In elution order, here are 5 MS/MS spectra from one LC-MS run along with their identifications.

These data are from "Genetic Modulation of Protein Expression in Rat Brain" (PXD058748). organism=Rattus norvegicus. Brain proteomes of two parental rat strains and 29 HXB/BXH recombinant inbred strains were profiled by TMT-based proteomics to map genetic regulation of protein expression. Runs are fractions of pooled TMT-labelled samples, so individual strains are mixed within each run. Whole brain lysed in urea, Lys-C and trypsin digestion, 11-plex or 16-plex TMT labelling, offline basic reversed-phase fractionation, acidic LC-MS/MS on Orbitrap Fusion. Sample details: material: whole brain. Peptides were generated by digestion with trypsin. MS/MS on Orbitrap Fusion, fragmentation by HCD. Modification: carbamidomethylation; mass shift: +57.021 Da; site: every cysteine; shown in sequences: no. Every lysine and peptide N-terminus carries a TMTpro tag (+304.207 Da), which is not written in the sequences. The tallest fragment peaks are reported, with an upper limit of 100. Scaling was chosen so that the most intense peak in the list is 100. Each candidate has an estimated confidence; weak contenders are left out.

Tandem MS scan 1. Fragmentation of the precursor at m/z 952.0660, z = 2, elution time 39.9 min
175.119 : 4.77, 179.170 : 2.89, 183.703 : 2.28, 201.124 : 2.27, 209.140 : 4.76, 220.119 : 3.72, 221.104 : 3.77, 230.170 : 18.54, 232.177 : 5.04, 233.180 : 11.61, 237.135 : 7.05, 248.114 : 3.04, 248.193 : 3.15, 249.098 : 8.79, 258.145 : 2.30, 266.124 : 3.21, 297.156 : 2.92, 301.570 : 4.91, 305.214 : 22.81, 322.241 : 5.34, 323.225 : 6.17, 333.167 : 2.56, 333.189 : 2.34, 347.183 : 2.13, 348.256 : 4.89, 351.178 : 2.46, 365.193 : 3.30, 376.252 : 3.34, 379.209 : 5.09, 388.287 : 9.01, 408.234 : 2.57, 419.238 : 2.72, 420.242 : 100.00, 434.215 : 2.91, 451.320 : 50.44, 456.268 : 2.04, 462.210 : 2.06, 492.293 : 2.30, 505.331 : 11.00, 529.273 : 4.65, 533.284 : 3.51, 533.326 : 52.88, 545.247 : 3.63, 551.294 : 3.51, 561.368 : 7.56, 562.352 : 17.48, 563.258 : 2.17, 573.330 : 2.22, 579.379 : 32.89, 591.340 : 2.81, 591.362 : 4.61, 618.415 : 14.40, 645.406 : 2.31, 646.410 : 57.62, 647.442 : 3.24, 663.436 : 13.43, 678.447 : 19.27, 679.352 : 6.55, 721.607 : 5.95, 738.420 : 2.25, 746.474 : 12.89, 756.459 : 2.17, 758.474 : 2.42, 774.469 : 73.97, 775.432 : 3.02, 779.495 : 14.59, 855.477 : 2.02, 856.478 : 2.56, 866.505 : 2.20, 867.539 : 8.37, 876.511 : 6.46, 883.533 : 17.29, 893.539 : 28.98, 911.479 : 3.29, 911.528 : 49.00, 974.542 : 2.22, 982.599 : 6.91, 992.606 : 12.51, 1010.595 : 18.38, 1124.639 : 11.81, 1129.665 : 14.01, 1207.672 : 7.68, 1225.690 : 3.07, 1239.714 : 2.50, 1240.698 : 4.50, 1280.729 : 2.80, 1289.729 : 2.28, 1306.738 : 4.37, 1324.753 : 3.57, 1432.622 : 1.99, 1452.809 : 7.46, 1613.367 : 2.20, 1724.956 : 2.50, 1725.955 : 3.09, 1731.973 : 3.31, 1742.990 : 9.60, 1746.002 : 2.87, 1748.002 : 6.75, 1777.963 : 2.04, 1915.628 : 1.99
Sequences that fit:
1. DLLQHVNTVQK [near certain, 99%]
Peaks accounted for: 201.124: int. TV, 209.140: int. HV-CO, 237.135: int. HV, 266.124: int. QH, 305.214: whole tag, 351.178: int. HVN, 365.193: int. QHV, 379.209: int. LQH, 420.242: b1, 451.320: y1, 456.268: b5 2+, 492.293: int. LLQH, 505.331: a2, 533.326: b2, 561.368: y2-H2O, 562.352: y2-NH3, 579.379: y2, 618.415: a3, 646.410: b3, 678.447: y3, 746.474: a4, 756.459: b4-H2O, 774.469: b4, 779.495: y4, 876.511: y5-NH3, 883.533: a5, 893.539: y5, 911.528: b5, 982.599: a6, 992.606: y6, 1010.595: b6, 1124.639: b7, 1129.665: y7, 1207.672: b8-H2O, 1225.690: b8, 1239.714: y8-H2O, 1240.698: y8-NH3, 1306.738: b9-H2O, 1324.753: b9, 1452.809: b10

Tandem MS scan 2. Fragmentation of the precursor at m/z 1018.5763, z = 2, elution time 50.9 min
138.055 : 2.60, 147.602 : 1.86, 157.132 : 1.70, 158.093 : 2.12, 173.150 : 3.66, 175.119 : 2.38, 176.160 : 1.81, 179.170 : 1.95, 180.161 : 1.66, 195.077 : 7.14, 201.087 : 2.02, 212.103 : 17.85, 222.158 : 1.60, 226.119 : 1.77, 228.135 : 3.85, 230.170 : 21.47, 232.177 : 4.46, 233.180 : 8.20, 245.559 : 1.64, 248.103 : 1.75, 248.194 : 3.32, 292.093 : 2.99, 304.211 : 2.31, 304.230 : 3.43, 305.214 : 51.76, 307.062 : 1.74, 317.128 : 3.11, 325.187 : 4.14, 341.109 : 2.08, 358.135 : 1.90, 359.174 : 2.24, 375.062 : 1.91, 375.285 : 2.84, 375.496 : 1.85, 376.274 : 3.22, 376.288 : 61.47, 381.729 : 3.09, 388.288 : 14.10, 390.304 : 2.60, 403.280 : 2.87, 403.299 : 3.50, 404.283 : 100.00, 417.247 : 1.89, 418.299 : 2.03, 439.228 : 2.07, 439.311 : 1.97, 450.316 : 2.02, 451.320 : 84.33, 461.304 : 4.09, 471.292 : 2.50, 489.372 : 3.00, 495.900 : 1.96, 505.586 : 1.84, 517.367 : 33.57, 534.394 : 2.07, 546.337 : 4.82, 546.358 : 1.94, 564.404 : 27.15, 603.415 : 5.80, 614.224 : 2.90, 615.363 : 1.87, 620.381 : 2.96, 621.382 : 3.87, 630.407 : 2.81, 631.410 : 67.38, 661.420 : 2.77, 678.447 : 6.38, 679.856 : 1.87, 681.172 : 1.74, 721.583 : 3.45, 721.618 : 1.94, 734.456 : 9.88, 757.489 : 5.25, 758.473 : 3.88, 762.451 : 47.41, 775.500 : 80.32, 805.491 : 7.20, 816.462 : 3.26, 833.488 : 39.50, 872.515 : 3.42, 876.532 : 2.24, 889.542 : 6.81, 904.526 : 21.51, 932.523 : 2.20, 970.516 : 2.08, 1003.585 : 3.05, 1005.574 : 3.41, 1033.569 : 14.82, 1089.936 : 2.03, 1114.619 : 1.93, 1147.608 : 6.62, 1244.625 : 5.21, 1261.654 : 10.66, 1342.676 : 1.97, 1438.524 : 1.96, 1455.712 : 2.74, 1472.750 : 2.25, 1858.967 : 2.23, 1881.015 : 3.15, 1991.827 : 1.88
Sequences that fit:
1. VLNMAAENNPNIK [near certain, 99%]
Peaks accounted for: 201.087: int. AE, 212.103: int. NP, 228.135: int. LN, 305.214: whole tag, 317.128: int. NMA, 325.187: int. PNI, 358.135: int. ENN, 359.174: int. LNM, 376.288: a1, 404.283: b1, 439.228: int. NPNI, 451.320: y1, 489.372: a2, 517.367: b2, 564.404: y2, 603.415: a3, 631.410: b3, 661.420: y3-NH3, 678.447: y3, 734.456: a4, 757.489: y4-H2O, 758.473: y4-NH3, 762.451: b4, 775.500: y4, 805.491: a5, 816.462: b5-NH3, 833.488: b5, 872.515: y5-NH3, 876.532: a6, 889.542: y5, 904.526: b6, 1003.585: y6, 1005.574: a7, 1033.569: b7, 1114.619: y7-H2O, 1147.608: b8, 1244.625: b9-NH3, 1261.654: b9, 1455.712: b11-NH3, 1472.750: b11

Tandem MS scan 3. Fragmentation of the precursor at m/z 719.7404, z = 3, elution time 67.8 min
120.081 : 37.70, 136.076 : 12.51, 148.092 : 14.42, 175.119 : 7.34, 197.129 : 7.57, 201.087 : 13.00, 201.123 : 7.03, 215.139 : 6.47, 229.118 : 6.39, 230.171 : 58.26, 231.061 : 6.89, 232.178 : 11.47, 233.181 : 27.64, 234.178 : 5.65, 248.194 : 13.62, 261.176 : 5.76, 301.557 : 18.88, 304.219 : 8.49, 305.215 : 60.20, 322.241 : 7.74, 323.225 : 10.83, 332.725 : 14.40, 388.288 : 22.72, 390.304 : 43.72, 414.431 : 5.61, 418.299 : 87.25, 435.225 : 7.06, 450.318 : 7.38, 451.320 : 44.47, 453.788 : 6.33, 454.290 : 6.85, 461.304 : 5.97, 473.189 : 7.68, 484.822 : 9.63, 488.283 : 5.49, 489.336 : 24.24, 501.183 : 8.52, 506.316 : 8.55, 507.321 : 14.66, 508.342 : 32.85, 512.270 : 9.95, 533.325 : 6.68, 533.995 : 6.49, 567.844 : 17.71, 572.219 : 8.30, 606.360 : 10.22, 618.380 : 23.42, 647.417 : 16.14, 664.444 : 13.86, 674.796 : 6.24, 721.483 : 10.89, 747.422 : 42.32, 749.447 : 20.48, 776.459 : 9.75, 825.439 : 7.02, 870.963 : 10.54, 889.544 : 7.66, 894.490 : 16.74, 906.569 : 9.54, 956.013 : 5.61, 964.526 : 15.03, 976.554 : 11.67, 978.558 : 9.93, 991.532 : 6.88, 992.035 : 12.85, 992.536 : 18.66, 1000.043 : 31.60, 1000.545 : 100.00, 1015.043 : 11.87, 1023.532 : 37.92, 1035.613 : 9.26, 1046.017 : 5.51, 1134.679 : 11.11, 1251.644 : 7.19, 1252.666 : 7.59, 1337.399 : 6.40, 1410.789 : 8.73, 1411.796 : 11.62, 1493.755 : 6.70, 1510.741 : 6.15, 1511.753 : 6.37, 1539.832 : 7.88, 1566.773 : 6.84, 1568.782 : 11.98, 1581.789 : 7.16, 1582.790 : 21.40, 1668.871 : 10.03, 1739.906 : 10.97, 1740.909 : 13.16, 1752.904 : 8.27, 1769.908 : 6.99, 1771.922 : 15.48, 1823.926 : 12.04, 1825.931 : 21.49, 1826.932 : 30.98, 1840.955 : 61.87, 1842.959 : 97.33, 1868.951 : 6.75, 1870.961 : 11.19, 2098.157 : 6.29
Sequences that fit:
1. IAEEFEVELERGK [near certain, 99%]
Peaks accounted for: 120.081: imm F, 305.215: whole tag, 332.725: y3 2+, 390.304: a1, 418.299: b1, 451.320: y1, 453.788: y5 2+, 454.290: y5 2+ M+1, 489.336: b2, 508.342: y2, 567.844: y7 2+, 618.380: b3, 647.417: y3-NH3, 664.444: y3, 747.422: b4, 776.459: y4-NH3, 825.439: b11 2+, 889.544: y5-NH3, 894.490: b5, 906.569: y5, 1023.532: b6, 1035.613: y6, 1134.679: y7, 1251.644: b8, 1410.789: y9, 1411.796: y9 M+1, 1539.832: y10, 1668.871: y11, 1739.906: y12, 1740.909: y12 M+1

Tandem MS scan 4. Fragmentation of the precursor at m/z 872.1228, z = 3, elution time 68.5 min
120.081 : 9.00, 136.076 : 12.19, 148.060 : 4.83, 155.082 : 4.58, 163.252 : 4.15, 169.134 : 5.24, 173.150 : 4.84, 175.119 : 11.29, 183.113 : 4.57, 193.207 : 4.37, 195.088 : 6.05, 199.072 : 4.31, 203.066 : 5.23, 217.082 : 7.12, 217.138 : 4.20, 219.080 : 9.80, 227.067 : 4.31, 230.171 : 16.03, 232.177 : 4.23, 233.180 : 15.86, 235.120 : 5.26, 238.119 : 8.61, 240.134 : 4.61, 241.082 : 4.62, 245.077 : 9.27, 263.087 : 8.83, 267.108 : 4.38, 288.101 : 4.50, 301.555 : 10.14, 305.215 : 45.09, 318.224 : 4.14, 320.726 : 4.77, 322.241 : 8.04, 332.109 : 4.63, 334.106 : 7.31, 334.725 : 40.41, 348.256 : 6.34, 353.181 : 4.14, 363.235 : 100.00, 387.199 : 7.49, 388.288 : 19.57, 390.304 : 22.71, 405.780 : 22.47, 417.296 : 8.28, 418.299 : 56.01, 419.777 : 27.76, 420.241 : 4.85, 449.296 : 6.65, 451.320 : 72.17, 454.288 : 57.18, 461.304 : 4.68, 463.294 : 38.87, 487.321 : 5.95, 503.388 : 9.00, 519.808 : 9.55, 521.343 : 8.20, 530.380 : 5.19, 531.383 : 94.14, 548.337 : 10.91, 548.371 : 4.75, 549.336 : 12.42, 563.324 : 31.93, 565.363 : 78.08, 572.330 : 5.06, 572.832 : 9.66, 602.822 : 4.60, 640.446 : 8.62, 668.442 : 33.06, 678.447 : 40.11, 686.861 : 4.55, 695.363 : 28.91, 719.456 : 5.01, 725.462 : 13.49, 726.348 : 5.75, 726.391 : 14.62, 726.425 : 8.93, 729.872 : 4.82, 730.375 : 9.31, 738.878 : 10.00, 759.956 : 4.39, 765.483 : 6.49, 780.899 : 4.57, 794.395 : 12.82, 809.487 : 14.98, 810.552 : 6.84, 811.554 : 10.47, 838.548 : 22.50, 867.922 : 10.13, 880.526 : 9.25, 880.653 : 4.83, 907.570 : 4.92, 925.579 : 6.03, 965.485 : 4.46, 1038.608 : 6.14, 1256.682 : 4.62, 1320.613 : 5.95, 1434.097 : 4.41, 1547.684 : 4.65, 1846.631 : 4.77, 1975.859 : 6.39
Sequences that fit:
1. LIHGLSMSMDSEEAMINK [near certain, 99%]
Peaks accounted for: 195.088: int. HG, 199.072: int. SE-H2O, 203.066: int. DS, 217.082: int. SE, 219.080: int. SM, 305.215: whole tag, 332.109: int. DSE, 334.106: int. SMD, 334.725: b3 2+, 363.235: b4 2+, 390.304: a1, 418.299: b1, 419.777: b5 2+, 451.320: y1, 454.288: b6-H2O 2+, 463.294: b6 2+, 503.388: a2, 519.808: b7-H2O 2+, 531.383: b2, 548.337: y2-NH3, 563.324: b8-H2O 2+, 565.363: y2, 572.330: b8 2+, 640.446: a3, 668.442: b3, 678.447: y3, 695.363: b10 2+, 725.462: b4, 729.872: b11-H2O 2+, 738.878: b11 2+, 794.395: b12-H2O 2+, 809.487: y4, 810.552: a5, 838.548: b5, 867.922: b13 2+, 880.526: y5, 907.570: b6-H2O, 925.579: b6, 1038.608: b7-H2O, 1256.682: b9-H2O

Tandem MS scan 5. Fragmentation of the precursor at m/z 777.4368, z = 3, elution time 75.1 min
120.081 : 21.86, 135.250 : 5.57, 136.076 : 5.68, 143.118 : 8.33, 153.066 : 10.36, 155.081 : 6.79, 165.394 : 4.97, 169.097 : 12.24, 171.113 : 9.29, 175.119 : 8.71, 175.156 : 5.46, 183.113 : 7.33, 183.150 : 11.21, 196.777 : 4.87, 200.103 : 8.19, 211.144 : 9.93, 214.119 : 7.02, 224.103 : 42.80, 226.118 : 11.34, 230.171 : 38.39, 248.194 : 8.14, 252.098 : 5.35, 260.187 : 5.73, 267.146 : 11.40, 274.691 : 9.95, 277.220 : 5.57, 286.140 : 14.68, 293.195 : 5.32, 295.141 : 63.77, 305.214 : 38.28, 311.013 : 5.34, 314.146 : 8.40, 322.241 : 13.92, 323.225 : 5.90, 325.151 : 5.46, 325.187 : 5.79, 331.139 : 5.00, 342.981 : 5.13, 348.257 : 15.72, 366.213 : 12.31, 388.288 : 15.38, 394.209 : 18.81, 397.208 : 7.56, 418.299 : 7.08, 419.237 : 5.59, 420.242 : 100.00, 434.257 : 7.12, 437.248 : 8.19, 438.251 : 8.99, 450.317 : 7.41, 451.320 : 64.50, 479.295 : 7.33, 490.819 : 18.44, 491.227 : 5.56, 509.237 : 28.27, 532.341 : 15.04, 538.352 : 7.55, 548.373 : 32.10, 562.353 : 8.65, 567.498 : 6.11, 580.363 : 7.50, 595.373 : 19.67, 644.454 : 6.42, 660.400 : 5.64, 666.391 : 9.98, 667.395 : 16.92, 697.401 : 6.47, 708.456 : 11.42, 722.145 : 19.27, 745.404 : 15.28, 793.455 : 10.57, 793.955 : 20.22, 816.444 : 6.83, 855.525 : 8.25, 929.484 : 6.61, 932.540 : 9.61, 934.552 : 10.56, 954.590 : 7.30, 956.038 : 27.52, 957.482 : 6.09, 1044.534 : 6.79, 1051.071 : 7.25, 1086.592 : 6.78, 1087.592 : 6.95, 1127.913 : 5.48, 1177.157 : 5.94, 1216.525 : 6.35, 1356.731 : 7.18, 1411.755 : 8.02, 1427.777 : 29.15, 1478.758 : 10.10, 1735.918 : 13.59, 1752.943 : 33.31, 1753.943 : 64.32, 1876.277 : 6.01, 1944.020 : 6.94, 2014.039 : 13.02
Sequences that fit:
1. DPLDAFARGEVFIGSK [near certain, 99%]
Peaks accounted for: 120.081: imm F, 286.140: int. GEV, 305.214: whole tag, 397.208: int. PLDA, 420.242: b1, 451.320: y1, 538.352: y2, 595.373: y3, 708.456: y4, 745.404: b4, 793.455: y12 2+, 793.955: y12 2+ M+1, 816.444: b5, 855.525: y5, 954.590: y6, 956.038: y15 2+, 1735.918: b13